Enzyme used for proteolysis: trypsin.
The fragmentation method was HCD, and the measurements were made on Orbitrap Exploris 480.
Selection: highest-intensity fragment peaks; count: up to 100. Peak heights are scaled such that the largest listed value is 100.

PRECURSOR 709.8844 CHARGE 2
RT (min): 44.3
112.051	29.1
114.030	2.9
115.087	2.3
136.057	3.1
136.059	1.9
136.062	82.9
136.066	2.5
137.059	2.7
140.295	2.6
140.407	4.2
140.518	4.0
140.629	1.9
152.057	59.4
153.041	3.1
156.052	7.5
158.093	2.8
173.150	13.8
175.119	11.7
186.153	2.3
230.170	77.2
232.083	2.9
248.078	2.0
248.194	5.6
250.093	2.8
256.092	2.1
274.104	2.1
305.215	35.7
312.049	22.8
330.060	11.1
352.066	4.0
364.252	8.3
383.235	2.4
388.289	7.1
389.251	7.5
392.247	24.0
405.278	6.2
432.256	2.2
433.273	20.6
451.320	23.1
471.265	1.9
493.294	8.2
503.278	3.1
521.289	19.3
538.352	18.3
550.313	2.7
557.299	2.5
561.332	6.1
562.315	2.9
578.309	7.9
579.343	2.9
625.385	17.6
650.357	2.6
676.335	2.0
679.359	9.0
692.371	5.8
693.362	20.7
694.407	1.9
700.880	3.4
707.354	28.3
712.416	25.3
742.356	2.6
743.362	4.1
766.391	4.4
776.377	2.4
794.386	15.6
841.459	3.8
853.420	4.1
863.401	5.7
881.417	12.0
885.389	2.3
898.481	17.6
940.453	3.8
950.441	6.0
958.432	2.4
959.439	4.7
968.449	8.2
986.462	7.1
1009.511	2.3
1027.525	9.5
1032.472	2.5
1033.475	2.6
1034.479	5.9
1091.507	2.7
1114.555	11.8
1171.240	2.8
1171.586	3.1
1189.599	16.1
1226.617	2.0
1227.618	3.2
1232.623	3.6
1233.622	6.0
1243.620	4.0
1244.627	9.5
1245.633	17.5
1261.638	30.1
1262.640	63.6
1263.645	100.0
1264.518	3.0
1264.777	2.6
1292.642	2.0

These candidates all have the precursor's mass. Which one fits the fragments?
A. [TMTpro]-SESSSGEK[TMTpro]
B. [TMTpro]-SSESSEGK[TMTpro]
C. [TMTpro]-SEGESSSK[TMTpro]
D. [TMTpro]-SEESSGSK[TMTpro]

C. b and y ions matched to peaks: 6 for A, 4 for B, 14 for C and 8 for D.

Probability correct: 0.99
Matched peaks: intact tag = 305.215, b4 = 707.354, y4 = 712.416, b1 = 392.247, y1 = 451.320, b2 = 521.289, y2 = 538.352, y6 = 898.481, y3 = 625.385, b5 = 794.386, b6 = 881.417, y7 = 1027.525, a4 = 679.359, a1 = 364.252, a2 = 493.294, b7 = 968.449, b3 = 578.309, b7-H2O = 950.441, b6-H2O = 863.401, a5 = 766.391, a6 = 853.420, y5 = 841.459, a7 = 940.453, precursor-H2O^2 = 700.880, b2-H2O = 503.278, a3 = 550.313, b5-H2O = 776.377, y7-H2O = 1009.511, internal GES = 274.104, internal GES-H2O = 256.092, y4-H2O = 694.407